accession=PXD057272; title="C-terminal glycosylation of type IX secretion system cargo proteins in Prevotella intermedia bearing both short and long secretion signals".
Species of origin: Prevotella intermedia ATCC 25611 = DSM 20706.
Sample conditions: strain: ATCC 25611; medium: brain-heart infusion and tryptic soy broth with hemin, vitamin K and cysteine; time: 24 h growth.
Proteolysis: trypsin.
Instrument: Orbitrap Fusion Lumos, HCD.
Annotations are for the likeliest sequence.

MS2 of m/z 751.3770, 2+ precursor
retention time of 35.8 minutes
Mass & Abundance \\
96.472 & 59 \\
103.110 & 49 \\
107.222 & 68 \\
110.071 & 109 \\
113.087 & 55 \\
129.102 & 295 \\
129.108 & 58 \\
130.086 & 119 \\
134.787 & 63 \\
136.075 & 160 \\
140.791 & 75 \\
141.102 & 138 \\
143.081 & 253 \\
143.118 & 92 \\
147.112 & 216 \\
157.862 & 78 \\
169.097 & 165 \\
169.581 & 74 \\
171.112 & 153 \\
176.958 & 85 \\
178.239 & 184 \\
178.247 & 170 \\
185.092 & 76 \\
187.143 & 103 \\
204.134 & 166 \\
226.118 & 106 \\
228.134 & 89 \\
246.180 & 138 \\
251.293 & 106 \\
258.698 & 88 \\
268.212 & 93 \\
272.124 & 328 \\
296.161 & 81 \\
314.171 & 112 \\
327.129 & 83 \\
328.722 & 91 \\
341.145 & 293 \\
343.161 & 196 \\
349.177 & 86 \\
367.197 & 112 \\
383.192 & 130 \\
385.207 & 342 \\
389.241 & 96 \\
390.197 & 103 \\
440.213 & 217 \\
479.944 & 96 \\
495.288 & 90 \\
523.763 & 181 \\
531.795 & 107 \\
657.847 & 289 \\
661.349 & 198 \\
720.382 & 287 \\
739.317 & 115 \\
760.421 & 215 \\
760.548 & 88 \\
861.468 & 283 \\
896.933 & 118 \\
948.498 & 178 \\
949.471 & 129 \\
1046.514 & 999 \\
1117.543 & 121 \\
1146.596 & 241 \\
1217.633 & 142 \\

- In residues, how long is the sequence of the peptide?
  Number of residues: 14.

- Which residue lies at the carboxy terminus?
  Lysine (K)

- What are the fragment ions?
  147.11	y1
389.24	y3
720.38	y6
949.47	y8
1046.51	y9
523.76	y9(2+)
1117.54	y10
143.08	b2
272.12	b3
385.21	b4
129.10	y1-H2O
130.09	y1-NH3
367.20	b4-H2O
296.16	internal AEL-H2O
314.17	internal AEL
327.13	internal PDN
136.08	imm Y

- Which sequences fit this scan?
    AAELAPDNPAYLEK, 0.99
Apparently also in the isolation window: GQPAGDLTVVTAADGK, charge 2, m/z 750.39; its peaks: y2 204.13, y4 390.20, y7 661.35, y8 760.42, y9 861.47, y12 1146.60, y13 1217.63